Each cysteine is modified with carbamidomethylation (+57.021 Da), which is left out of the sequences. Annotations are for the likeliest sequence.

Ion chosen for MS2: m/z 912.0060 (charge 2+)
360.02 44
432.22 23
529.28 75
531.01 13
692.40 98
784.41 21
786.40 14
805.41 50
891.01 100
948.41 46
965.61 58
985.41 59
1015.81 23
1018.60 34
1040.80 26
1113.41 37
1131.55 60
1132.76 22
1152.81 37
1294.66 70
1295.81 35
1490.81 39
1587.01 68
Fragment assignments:
y4: 432.22
y5 +P: 529.28
y6 +Y: 692.40
y7 +I: 805.41
y10 +LYA: 1152.81
b7: 784.41
b9 +YA: 1018.60
b10 +I: 1131.55
b11 +Y: 1294.66
b13 +PV: 1490.81
b11 M+1: 1295.81
Candidates: {"DIDDVILYAIYPVTGR": 0.90}
Mass error: +25.3 ppm
Cleavages seen: 7 of 15
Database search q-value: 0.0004
Organism: Desulfococcus multivorans
Observed mass: 1821.997 Da

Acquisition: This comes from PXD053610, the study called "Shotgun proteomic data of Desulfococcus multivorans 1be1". The analysed material came from Desulfococcus multivorans DSM 2059. Proteogenomic study of how Desulfobacteraceae sulfate-reducing bacteria achieve nutritional versatility. Desulfococcus multivorans 1be1 was grown on many single substrates (17 conditions), and whole-cell soluble proteomes from three biological replicates per substrate were profiled by shotgun LC-MS/MS to find substrate-specific and constitutive proteins. Sample conditions: strain: 1be1 (DSM 2059); material: cells; extract: whole-cell lysate, tryptic digest (soluble proteins, shotgun). Peptides were produced with trypsin as the protease. Which instrument? Bruker Daltonics amaZon series. MS2 resolution: low (0.5 m/z tolerance).